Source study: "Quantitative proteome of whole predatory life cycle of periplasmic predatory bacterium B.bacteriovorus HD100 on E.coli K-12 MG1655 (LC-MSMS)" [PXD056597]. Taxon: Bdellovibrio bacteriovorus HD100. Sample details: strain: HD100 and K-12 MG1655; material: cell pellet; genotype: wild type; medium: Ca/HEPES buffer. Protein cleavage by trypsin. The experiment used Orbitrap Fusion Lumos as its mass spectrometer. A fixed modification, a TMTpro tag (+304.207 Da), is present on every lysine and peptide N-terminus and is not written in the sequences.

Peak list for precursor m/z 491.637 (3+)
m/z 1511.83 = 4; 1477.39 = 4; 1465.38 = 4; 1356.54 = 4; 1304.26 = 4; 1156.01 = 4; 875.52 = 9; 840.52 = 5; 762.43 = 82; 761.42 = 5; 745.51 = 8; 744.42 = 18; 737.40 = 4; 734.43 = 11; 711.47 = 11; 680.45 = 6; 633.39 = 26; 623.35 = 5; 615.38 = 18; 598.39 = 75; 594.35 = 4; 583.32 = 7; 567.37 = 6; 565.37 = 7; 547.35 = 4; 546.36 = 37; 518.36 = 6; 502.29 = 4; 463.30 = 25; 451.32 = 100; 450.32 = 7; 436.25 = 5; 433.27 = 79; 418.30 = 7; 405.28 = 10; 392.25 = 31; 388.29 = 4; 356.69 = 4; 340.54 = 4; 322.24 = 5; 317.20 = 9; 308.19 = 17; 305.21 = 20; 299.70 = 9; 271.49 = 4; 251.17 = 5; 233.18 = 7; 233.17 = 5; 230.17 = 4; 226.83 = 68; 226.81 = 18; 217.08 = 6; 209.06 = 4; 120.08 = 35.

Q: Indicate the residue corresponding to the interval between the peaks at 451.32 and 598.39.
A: The interval measures 147.07 and matches phenylalanine (F), residue mass 147.07.

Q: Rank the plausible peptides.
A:
* QISELFK - confident

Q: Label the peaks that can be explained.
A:
mz,ion
451.32,y1
598.39,y2
299.70,y2++
711.47,y3
840.52,y4
433.27,b1
546.36,b2
633.39,b3
762.43,b4
875.52,b5
615.38,b3-H2O
744.42,b4-H2O
405.28,a1
518.36,a2
734.43,a4
217.08,int SE
120.08,imm. F
305.21,cleaved tag